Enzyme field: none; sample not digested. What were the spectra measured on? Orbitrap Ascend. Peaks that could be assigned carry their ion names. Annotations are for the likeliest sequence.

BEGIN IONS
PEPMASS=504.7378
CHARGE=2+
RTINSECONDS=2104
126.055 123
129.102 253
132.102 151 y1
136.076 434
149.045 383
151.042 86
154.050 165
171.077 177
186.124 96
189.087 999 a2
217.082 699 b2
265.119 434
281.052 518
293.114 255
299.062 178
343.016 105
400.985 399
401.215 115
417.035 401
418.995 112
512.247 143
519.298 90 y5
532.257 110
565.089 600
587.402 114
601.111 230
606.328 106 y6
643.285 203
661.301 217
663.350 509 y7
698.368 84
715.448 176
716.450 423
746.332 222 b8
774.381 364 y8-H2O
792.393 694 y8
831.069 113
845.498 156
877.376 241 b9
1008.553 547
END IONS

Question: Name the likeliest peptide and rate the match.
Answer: SEEGSGKAML
Conf.: very strong